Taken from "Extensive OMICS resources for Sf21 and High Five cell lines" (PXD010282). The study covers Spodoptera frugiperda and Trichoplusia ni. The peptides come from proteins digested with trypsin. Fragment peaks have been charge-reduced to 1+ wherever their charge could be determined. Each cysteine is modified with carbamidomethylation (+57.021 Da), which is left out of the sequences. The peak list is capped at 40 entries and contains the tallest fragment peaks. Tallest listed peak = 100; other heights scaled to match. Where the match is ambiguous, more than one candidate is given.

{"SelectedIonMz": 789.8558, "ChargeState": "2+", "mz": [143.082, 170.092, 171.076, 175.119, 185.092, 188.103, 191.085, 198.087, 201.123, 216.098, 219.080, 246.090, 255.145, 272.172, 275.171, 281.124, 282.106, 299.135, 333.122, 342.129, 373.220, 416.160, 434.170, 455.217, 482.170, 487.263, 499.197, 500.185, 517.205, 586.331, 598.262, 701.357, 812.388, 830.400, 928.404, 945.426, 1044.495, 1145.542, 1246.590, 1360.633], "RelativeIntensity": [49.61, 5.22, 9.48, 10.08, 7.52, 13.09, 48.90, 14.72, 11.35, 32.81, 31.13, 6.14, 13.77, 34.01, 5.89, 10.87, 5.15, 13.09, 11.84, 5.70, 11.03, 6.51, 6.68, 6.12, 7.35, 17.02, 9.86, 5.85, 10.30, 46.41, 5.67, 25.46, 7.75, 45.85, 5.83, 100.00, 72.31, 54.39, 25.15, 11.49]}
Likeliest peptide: SMNTTVDEDVNTPR
Probability correct: 99%
Modifications: none
Elemental formula: C62H103N19O27S
Error: -1.3 ppm
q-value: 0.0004
Peak assignments:
| m/z | ion |
|---|---|
| 175.119 | y1 |
| 272.172 | y2 |
| 373.220 | y3 |
| 487.263 | y4 |
| 586.331 | y5 |
| 701.357 | y6 |
| 830.400 | y7 |
| 945.426 | y8 |
| 1044.495 | y9 |
| 1145.542 | y10 |
| 1246.590 | y11 |
| 1360.633 | y12 |
| 219.080 | b2 |
| 333.122 | b3 |
| 434.170 | b4 |
| 255.145 | y2-NH3 |
| 812.388 | y7-H2O |
| 928.404 | y8-NH3 |
| 416.160 | b4-H2O |
| 517.205 | b5-H2O |
| 191.085 | a2 |
| 188.103 | internal NT-CO |
| 198.087 | internal NT-H2O |
| 201.123 | internal TV |
| 216.098 | internal NT |
| 246.090 | internal MN |